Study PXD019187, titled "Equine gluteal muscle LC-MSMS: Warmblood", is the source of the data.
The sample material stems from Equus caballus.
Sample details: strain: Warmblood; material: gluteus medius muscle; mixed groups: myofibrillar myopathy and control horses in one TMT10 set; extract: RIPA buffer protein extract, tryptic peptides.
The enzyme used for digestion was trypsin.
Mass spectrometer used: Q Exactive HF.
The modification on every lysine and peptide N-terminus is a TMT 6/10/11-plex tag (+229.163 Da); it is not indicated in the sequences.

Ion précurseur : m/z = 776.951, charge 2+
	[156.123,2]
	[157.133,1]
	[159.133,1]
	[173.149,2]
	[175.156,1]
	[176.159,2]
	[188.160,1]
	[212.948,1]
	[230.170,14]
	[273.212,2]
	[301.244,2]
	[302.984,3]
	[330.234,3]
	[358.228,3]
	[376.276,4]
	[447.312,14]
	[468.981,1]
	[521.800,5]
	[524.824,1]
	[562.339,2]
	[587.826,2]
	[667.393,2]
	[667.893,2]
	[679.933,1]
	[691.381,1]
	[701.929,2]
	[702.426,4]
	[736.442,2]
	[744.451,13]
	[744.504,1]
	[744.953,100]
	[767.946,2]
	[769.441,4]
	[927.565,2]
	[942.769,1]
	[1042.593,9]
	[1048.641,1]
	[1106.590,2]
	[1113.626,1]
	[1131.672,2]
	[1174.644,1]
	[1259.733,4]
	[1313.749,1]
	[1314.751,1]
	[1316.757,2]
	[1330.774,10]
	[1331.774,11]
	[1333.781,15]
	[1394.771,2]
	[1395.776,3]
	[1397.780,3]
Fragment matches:
y1 +K: 376.276
y2 +A: 447.312
y3 +D: 562.339
y4 +E: 691.381
y5 +K: 1048.641
y5^2: 524.824
b1 +Q: 358.228
b5: 1106.590
y6-CH4SO: 1131.672
b4-CH4SO: 927.565
b5-CH4SO: 1042.593
b6-CH4SO: 1113.626
a1: 330.234
p-CH4SO^2: 744.953
p-H2O^2: 767.946
tag ion: 230.170
Possible identities:
* QM[+15.9949]KEDAK [90%]
PTMs: oxidation on M2
Monoisotopic mass: 1551.8899 Da
Intensity explained: 59%
Bond coverage: 6 of 6
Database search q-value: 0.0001
Precursor neutral mass: 1551.887 Da
Stretches of unproven order: none